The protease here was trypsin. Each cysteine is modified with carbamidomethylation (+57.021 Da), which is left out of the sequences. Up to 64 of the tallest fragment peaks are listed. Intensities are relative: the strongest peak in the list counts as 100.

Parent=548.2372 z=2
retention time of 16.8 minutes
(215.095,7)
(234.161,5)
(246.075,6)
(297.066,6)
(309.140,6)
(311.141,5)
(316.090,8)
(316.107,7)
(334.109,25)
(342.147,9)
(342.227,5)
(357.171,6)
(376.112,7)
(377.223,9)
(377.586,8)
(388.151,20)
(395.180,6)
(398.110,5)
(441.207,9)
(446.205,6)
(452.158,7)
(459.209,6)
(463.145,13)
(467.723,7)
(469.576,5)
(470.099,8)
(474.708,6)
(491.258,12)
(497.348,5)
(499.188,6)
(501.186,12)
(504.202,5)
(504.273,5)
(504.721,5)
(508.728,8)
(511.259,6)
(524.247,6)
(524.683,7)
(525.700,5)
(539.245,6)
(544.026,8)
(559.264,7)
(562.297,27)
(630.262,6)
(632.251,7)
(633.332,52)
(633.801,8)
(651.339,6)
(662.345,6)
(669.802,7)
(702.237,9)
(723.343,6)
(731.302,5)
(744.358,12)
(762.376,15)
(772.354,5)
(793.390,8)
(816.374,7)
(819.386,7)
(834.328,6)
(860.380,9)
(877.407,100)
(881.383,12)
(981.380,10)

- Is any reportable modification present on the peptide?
  No, there is none to report.

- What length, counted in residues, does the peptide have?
  Residues: 10.

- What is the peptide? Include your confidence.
  SMDEAANMVK
Probability: 99%

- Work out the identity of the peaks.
  316.09 → b3-H2O
334.11 → b3
376.11 → internal-MDE
377.22 → y3
463.15 → b4
491.26 → y4
504.72 → y9++
539.25 → prec-H2O++
562.30 → y5
633.33 → y6
702.24 → b7-NH3
744.36 → y7-H2O
762.38 → y7
860.38 → y8-NH3
877.41 → y8

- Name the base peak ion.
  Ion y8 is the peak at m/z 877.407: the last 8 residues (DEAANMVK), charge 1+.

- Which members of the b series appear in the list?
  b3 and b4.

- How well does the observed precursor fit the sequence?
  From the calculated m/z, 548.2441, an error of -12.6 ppm follows.